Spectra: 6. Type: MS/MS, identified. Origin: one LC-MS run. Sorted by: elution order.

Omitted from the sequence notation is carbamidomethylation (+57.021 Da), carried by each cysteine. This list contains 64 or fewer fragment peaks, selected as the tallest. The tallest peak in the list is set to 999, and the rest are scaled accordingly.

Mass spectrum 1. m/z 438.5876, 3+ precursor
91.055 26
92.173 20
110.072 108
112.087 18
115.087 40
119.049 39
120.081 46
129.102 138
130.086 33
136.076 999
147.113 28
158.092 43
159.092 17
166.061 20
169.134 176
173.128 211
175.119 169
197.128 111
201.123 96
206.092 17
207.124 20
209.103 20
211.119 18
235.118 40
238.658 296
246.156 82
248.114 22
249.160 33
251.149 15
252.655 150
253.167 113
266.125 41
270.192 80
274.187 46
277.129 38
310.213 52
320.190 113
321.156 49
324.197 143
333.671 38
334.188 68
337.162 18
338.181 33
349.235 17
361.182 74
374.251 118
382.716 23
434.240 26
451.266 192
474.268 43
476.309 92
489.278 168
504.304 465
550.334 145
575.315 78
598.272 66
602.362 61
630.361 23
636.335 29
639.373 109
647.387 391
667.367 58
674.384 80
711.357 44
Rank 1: LRPHYPVLYR
Reliability: 0.99
Mass error: +0.4 ppm | Protein match: Glycine dehydrogenase (decarboxylating) (gcvP, B6ES35) | Neutral mass: 1312.741 Da
Ion assignments:
immonium H	110.072
immonium R-NH3	112.087
immonium Y	136.076
y1-NH3+	158.092
int PV-CO	169.134
y1+	175.119
int PV	197.128
int PH-CO	207.124
int PH	235.118
b4++	252.655
b2-NH3+	253.167
b2+	270.192
int PVL	310.213
y2-NH3+	321.156
y5++	324.197
b5++	334.188
y2+	338.181
b3-H2O+	349.235
b6++	382.716
y3-NH3+	434.240
y3+	451.266
a4+	476.309
b4+	504.304
y4+	550.334
y5-NH3+	630.361
a5+	639.373
y5+	647.387
b5+	667.367
Probable second peptide in the scan: AGHAFNLLDARK (3+, m/z 438.24): y1+ 147.113, b3+ 266.125, b4+ 337.162, y3+ 374.251, y4+ 489.278, b6+ 598.272, y5+ 602.362, b7+ 711.357

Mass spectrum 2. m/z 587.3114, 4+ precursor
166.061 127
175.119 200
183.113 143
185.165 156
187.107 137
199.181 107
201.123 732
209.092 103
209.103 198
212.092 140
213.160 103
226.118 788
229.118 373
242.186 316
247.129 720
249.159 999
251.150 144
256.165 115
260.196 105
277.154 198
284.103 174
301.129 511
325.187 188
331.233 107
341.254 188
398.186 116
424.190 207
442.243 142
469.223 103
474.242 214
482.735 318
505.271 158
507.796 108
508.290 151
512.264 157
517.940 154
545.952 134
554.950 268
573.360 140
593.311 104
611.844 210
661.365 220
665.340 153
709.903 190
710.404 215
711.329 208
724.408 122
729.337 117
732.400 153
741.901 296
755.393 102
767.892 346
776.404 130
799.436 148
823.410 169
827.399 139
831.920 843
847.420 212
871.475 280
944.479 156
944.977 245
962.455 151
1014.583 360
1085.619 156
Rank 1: LKVYAGVEHNHSAQQPQVLDI
Reliability: 0.90
Mass error: +1.6 ppm | Protein match: Large ribosomal subunit protein uL13 (rplM, B6ELJ5) | Neutral mass: 2345.216 Da
Ion assignments:
y2-H2O+	229.118
b2+	242.186
y2+	247.129
int PQV	325.187
b3+	341.254
b14+++	512.264
b15+++	554.950
b14++	767.892
b15-NH3++	823.410
b15++	831.920
b17++	944.479
b17++ M+1	944.977
Probable second peptide in the scan: YIM(ox)LHAPTDKLEAIK (3+, m/z 586.99): y2+ 260.196, b2+ 277.154, y3+ 331.233, b3+ 424.190, y5+ 573.360, y9+ 1014.583, y10+ 1085.619

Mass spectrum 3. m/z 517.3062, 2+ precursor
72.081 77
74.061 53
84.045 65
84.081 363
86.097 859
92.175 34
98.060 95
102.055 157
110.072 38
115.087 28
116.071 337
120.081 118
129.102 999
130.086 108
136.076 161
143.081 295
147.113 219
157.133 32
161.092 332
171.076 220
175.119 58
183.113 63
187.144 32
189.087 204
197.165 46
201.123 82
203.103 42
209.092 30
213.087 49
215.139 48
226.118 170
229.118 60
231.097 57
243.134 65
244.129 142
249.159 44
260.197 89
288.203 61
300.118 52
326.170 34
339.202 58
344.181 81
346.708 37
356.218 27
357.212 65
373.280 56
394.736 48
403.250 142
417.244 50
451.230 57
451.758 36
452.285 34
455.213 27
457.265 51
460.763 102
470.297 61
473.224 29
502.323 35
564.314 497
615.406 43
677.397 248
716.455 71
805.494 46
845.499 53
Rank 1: LDKIFERL
Reliability: 0.99
Mass error: +1.0 ppm | Protein match: Chemotaxis protein CheY-3 (cheY, B6EJB9) | Neutral mass: 1032.598 Da
Ion assignments:
immonium E-H2O	84.045
immonium K-NH3	84.081
immonium L/I	86.097
immonium E	102.055
immonium F	120.081
a2+	201.123
b2+	229.118
y2+	288.203
y5++	339.202
b3+	357.212
y6-NH3++	394.736
y6++	403.250
y3+	417.244
b7++	451.758
b4-H2O+	452.285
y7++	460.763
b4+	470.297
y4+	564.314
y5+	677.397
y6+	805.494
Probable second peptide in the scan: STETLELIK (2+, m/z 517.29): y1+ 147.113, b2+ 189.087, y2+ 260.197, y3+ 373.280, y4+ 502.323, y5+ 615.406, y6+ 716.455, y7+ 845.499

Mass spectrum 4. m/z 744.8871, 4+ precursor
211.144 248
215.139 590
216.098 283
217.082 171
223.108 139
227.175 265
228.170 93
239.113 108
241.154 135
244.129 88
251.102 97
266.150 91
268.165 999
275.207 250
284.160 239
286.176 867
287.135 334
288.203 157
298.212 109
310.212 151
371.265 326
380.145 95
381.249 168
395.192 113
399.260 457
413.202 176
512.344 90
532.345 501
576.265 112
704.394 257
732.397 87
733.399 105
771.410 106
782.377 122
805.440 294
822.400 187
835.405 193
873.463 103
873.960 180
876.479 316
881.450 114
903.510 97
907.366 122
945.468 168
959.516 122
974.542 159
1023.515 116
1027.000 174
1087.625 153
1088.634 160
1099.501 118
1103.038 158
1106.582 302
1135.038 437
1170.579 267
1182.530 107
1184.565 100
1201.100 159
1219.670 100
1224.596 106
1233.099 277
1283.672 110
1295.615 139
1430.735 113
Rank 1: ITAILPVSEYSEDKFIFM(ox)ATGDGTVKK
Reliability: 0.99
Mass error: -0.3 ppm | Protein match: DNA gyrase subunit A (gyrA, B6EN41) | Neutral mass: 2975.519 Da
Ion assignments:
int LP	211.144
b2+	215.139
int SE	217.082
int YS-CO	223.108
int IL	227.175
int VK	228.170
int DK	244.129
int YS	251.102
int PVS-H2O	266.150
b3-H2O+	268.165
y2+	275.207
int PVS	284.160
b3+	286.176
int AIL	298.212
int LPV	310.212
a4+	371.265
int SEY	380.145
b4-H2O+	381.249
b4+	399.260
int PVSE	413.202
b5+	512.344
y5+	532.345
int PVSEY	576.265
y7+	704.394
y14-NH3++	771.410
y8+	805.440
y22+++	822.400
y9+	876.479
y17++	945.468
y10-CH4SO+	959.516
y10+	1023.515
y18++	1027.000
y20-CH4SO++	1103.038
y11-CH4SO+	1106.582
y20++	1135.038
y11+	1170.579
y21++	1184.565
y22-CH4SO++	1201.100
y12-CH4SO+	1219.670
y22-NH3++	1224.596
y22++	1233.099
y12+	1283.672
y13+	1430.735

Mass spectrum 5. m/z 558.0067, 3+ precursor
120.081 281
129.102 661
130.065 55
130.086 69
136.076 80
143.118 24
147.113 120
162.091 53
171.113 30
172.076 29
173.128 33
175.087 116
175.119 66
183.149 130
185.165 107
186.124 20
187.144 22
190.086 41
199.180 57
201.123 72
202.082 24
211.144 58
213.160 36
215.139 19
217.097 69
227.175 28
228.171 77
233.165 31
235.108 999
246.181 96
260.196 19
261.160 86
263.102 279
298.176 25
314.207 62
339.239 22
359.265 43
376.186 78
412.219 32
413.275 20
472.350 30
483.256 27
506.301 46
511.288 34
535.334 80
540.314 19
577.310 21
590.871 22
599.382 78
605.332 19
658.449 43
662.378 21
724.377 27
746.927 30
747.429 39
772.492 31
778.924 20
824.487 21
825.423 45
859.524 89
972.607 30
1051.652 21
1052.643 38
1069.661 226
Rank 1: DFLVKPISNVSLLVK
Reliability: 0.99
Mass error: +0.7 ppm | Protein match: Response regulator (VSAL_I1082, B6EJ39) | Neutral mass: 1670.998 Da
Ion assignments:
immonium F	120.081
y1-H2O+	129.102
y1-NH3+	130.086
y1+	147.113
int IS-CO	173.128
int PI-CO	183.149
int LV-CO	185.165
int LL-CO	199.180
int IS	201.123
int SN	202.082
int PI	211.144
int LV	213.160
int LL	227.175
y2-H2O+	228.171
int FL-CO	233.165
a2+	235.108
y2+	246.181
int FL	261.160
b2+	263.102
int PIS	298.176
int SLL	314.207
int KPI	339.239
y3+	359.265
b3+	376.186
int PISN	412.219
int VSLL	413.275
y4+	472.350
int PISNV	511.288
y10++	535.334
y11-NH3++	590.871
y11++	599.382
y6+	658.449
y7+	772.492
y8+	859.524
y9+	972.607
y10-H2O+	1051.652
y10-NH3+	1052.643
y10+	1069.661

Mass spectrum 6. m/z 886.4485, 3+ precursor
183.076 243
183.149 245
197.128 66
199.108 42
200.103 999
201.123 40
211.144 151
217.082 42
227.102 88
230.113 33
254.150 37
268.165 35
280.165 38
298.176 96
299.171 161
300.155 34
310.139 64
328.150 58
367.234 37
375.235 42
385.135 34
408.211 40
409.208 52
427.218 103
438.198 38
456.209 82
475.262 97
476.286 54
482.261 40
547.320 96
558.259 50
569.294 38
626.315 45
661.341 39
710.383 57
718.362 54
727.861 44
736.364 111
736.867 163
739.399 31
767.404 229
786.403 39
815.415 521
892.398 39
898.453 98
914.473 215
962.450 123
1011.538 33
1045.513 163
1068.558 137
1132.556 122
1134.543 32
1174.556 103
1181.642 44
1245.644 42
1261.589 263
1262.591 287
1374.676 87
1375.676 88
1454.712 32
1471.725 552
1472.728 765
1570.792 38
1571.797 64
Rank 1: LADDTASIGLPETQLGIM(ox)PGWGGSVR
Reliability: 0.85
Lower-ranked matches: something unlisted, probability 0.15
Mass error: +2.6 ppm | Protein match: Fatty acid oxidation complex subunit alpha (fadB, B6EGU2) | Neutral mass: 2656.324 Da
Ion assignments:
b3+	300.155
y8++	408.211
y5+	475.262
y6+	661.341
y7+	718.362
y8+	815.415
y17-H2O++	898.453
y9+	962.450
y10-CH4SO+	1011.538
y11-CH4SO+	1068.558
y11+	1132.556
y12-CH4SO+	1181.642
y12+	1245.644

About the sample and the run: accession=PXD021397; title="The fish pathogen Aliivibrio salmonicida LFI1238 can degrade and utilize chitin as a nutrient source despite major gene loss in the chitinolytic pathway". The sample analysed here came from Aliivibrio salmonicida LFI1238. Sample conditions: strain: LFI1238; medium: minimal medium with 1% beta-chitin as sole carbon source; time: mid-exponential phase. Enzyme used for proteolysis: trypsin. Fragment spectra were generated by HCD and measured on Q Exactive.